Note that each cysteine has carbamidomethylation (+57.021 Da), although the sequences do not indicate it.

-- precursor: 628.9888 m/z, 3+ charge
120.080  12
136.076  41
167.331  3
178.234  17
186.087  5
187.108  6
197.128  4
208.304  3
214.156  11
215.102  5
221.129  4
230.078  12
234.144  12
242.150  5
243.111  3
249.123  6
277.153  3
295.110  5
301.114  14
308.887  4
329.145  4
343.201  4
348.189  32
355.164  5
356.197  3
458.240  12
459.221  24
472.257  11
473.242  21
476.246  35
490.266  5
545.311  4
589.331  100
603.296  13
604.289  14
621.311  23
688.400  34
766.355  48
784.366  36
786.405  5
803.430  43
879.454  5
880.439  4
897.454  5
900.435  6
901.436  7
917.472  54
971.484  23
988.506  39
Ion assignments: {"Imm-F": 120.080, "Imm-Y": 136.076, "internal-AN": 186.087, "internal-DV-CO": 187.108, "a2": 214.156, "internal-DV": 215.102, "internal-TF-CO": 221.129, "internal-ND": 230.078, "y2": 234.144, "b2": 242.150, "internal-QN": 243.111, "internal-TF": 249.123, "internal-YL": 277.153, "internal-MY": 295.110, "internal-AND": 301.114, "internal-NDV": 329.145, "b3": 343.201, "y3": 348.189, "y4-H2O": 458.240, "y4-NH3": 459.221, "b4-H2O": 472.257, "b4-NH3": 473.242, "y4": 476.246, "b4": 490.266, "y5": 589.331, "b5-H2O": 603.296, "b5": 621.311, "y6": 688.400, "b6-H2O": 766.355, "b6": 784.366, "y7-NH3": 786.405, "y7": 803.430, "b7-H2O": 879.454, "b7": 897.454, "y8-NH3": 900.435, "y8-NH3+i": 901.436, "y8": 917.472, "y9-NH3": 971.484, "y9": 988.506}
Proposed peptide: QLTFMYLANDVIQNSK (99%)
Formula: C84H133N21O26S | Calculated monoisotopic mass: 1883.9451 Da | Share of listed intensity explained: 92% | Cleavages seen: 13 of 15 | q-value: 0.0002 | Precursor neutral mass: 1883.945 Da

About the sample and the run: The study covers Spodoptera frugiperda and Trichoplusia ni. The sample: strain: High Five; material: cells; extract: tryptic peptides, high pH reversed-phase prefractionated; method: MaxQuant Andromeda peak list, HCD FTMS. Cleavage enzyme: trypsin. Charge deconvolution was applied to those fragments whose charge was readable.